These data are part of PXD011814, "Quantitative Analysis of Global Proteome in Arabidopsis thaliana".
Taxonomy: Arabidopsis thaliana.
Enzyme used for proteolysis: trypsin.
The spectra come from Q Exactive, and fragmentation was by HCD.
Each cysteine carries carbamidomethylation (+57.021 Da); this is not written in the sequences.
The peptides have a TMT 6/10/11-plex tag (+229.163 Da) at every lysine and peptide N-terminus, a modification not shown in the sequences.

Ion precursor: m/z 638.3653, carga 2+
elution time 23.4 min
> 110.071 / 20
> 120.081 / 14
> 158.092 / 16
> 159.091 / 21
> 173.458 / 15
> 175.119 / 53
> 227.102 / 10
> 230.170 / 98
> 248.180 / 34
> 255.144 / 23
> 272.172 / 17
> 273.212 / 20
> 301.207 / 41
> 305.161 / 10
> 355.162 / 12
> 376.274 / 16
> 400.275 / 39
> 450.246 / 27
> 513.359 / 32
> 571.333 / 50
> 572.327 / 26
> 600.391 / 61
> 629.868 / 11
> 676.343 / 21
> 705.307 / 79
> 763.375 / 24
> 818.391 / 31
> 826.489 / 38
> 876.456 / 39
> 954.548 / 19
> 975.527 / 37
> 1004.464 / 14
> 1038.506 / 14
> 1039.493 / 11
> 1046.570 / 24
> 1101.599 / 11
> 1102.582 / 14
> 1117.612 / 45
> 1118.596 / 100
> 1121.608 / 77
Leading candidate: AVLSPEQFR
Confidence: high, 99%
PTMs: only the fixed ones; Chemical formula: C55[13C]4H95N14[15N]O16; Calculated monoisotopic mass: 1274.7186 Da; Matched intensity: 48%; Bond coverage: 7 of 8; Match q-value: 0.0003; Neutral mass: 1274.716 Da; Stretches of unproven order: P5-E6
Annotation: F immonium 120.08, y(1)-NH3 158.09, y(1) 175.12, intact tag 230.17, a(1) 273.21, b(1) 301.21, y(2)-NH3 305.16, internal PEQ 355.16, b(2) 400.28, y(3) 450.25, b(3) 513.36, b(4) 600.39, y(5) 676.34, y(6) 763.38, b(6) 826.49, y(7) 876.46, b(7) 954.55, y(8) 975.53